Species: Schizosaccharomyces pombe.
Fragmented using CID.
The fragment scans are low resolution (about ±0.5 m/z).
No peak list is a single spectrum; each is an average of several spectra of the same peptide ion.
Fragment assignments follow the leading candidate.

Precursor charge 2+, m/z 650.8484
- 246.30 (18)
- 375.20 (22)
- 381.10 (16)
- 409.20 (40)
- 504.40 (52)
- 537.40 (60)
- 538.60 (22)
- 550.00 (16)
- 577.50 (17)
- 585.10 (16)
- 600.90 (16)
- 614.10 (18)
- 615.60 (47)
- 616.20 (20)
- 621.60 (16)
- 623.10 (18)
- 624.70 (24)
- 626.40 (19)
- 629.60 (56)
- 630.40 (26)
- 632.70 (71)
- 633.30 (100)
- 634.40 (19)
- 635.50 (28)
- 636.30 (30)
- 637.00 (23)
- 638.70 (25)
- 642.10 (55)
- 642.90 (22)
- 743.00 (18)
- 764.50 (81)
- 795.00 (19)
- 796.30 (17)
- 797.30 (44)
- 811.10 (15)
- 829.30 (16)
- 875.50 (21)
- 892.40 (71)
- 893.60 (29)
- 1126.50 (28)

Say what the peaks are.
246.30 = y2+ +AR; 375.20 = y3+ +E; 504.40 = y4+ +E; 764.50 = y6+ +IF; 892.40 = y7+ +Q; 409.20 = b4+; 537.40 = b5+ +Q; 797.30 = b7+ +IF; 1126.50 = b10+ +EEA; 875.50 = y7-NH3+; 381.10 = a4+; 633.30 = b6-NH3+ or y5-H2O+; 642.10 = precursor-H2O++; 538.60 = b5+ M+1; 893.60 = y7+ M+1

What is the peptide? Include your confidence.
E[Glu->pyro-Glu]LALQIFEEAR
Probability correct: 99%
Runners-up: none found

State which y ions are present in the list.
y2, y3, y4, y6 and y7.

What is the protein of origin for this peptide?
ATP-dependent RNA helicase mss116, mitochondrial (mss116, O13622), residues 123 to 133.

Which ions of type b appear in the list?
b4, b5, b7 and b10.